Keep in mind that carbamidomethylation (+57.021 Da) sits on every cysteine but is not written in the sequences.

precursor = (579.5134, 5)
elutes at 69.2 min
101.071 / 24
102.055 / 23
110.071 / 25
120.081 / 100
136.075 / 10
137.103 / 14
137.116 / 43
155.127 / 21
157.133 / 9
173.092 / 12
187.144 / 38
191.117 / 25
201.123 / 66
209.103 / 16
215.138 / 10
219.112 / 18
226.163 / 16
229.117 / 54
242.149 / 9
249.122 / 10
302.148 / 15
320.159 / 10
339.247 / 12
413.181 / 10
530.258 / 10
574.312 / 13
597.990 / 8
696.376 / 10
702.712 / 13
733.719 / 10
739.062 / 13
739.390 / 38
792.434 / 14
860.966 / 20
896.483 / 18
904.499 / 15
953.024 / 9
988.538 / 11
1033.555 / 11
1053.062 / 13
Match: VEFATLQEALAHALTEK[Label:13C(6)15N(2)]EGK[Label:13C(6)15N(2)]DQELAK[Label:13C(6)15N(2)], high
Mods: a heavy SILAC label on K17, a heavy SILAC label on K20 and a heavy SILAC label on K26
Molecular formula: C108[13C]18H205N27[15N]6O43
Calculated monoisotopic mass: 2892.5295 Da
Backbone bonds with an ion: 12 of 25
Organism: Homo sapiens
Observed mass: 2892.531 Da
Stretches of unproven order: V1-E2, F3-Q7, A13-K17, G19-E23
Matched peaks: F immonium at 120.081; a2 at 201.123; b2 at 229.117; y1-H2O at 137.116; b14-NH3^2 at 739.390; int(TL-CO) at 187.144; int(FA-CO) at 191.117; H immonium at 110.071; Q immonium at 101.071; E immonium at 102.055; y1 at 155.127; y15^2 at 860.966; int(FA) at 219.112; y16^2 at 896.483; int(AH) at 209.103; y2 at 226.163; int(FAT-H2O) at 302.148; y8 at 904.499; y14^2 at 792.434; y15^3 at 574.312; y19^2 at 1053.062; y3 at 339.247; int(AT) at 173.092; y9 at 1033.555; y18^2 at 988.538; b5-H2O at 530.258; int(TL) at 215.138; int(FAT) at 320.159; y17^2 at 953.024; int(LQ) at 242.149; y16^3 at 597.990

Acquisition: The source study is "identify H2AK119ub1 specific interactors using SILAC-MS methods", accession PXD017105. Organism(s): Homo sapiens. Sample conditions: strain: HEK293T; material: nuclear extract pull-down; extract: mononucleosome pull-down, in-gel digest; bait: H2AK119ub1 mononucleosome and unmodified H2A mononucleosome mixed. The protein sample was treated with trypsin for digestion. Peptides were fragmented with HCD and the spectra were recorded on Q Exactive.